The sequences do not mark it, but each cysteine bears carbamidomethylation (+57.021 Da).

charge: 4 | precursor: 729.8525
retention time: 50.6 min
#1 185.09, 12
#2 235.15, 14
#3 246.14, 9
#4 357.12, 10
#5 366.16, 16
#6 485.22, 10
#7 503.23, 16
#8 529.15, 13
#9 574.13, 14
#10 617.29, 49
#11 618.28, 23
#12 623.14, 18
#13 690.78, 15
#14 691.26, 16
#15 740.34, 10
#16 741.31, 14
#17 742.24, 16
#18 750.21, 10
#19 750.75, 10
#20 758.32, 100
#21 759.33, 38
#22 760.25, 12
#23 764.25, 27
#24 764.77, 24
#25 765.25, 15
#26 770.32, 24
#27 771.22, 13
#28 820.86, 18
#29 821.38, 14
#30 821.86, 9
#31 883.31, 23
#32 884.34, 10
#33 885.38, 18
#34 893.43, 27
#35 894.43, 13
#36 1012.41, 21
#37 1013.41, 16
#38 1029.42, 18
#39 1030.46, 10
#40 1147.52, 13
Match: LATDKNDPHLCDFIETH[Oxidation]YLNEQVK, probability 65%; another sequence or form, probability 35%
Neutral mass: 2915.381 Da
Peak identities: 185.09 [b2], 246.14 [y2], 485.22 [y4-18], 503.23 [y4], 529.15 [b5], 617.29 [y5], 618.28 [y5 13C], 691.26 [b12(2+)], 740.34 [b7-18], 741.31 [b7-17], 758.32 [b7], 759.33 [b7 13C], 764.25 [b13(2+)], 820.86 [b14(2+)], 885.38 [b15(2+)], 893.43 [y7], 894.43 [y7 13C], 1012.41 [b17(2+)], 1029.42 [y8-17], 1030.46 [y8-17 13C], 1147.52 [y9]

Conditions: Organism(s): Homo sapiens. Digest: trypsin. Fragment spectra were generated by HCD and measured on Orbitrap Fusion Lumos. Fragment tolerance: 0.5 m/z.